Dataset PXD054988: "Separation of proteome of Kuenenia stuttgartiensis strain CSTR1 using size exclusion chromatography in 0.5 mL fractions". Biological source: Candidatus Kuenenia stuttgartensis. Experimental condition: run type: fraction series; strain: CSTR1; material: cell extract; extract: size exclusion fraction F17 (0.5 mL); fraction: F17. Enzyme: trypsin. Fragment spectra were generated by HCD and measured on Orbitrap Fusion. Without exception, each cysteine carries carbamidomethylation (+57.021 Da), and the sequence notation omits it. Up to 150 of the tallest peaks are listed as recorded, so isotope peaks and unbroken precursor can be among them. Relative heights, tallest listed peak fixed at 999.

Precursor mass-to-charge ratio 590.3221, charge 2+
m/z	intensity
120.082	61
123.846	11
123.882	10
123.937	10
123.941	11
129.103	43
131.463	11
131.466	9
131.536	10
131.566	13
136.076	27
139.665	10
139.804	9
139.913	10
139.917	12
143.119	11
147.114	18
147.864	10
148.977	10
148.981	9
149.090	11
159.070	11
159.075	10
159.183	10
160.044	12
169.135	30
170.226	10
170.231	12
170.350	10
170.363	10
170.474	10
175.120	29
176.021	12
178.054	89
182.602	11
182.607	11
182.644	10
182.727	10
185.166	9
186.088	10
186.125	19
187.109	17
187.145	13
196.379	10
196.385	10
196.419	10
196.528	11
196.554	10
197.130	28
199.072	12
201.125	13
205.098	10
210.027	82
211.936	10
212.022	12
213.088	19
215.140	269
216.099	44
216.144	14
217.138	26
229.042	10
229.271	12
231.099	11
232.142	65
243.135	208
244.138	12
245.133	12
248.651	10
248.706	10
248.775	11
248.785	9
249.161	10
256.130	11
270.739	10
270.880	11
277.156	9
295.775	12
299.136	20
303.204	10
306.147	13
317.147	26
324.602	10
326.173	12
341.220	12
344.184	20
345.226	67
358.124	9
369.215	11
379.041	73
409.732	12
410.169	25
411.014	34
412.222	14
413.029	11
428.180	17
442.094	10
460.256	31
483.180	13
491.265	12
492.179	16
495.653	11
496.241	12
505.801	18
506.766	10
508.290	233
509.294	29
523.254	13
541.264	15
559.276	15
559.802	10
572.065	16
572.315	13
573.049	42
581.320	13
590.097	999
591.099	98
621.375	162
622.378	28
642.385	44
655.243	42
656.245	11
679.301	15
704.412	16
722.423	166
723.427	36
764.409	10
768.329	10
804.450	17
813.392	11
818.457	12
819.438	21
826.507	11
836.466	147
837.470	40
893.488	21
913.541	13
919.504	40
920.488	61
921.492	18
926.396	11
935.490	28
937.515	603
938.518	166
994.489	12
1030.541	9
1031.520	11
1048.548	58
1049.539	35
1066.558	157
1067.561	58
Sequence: IETNTLYLGR
ID confidence: firm, 99%
Mods: none; Calculated monoisotopic mass: 1178.6295 Da; Bond coverage: 9 of 9; Observed mass: 1178.630 Da; Specificity: one end was not made by the enzyme; Residues whose order the peaks leave open: none
Explained peaks: 937.52 y8, 215.14 a2, 508.29 y4, 243.14 b2, 722.42 y6, 938.52 y8 isotope, 621.38 y5, 1066.56 y9, 836.47 y7, 345.23 y3, 232.14 y2, 920.49 y8-NH3, 1067.56 y9 isotope, 1048.55 y9-H2O, 216.10 int TN, 837.47 y7 isotope, 919.50 y8-H2O, 723.43 y6 isotope, 1049.54 y9-NH3, 460.26 y8-H2O++, 509.29 y4 isotope, 175.12 y1, 622.38 y5 isotope, 136.08 imm(Y), 317.15 int TNT, 819.44 y7-NH3, 344.18 b3, 299.14 int TNT-H2O, 213.09 int ET-H2O, 921.49 y8-NH3 isotope, 704.41 y6-H2O, 559.28 b5, 541.26 b5-H2O, 216.14 a2 isotope, 581.32 precursor-H2O++, 244.14 b2 isotope, 818.46 y7-H2O, 409.73 y7-H2O++, 326.17 b3-H2O, 491.27 y4-NH3, 231.10 int ET, 249.16 int LY-CO, 277.16 int LY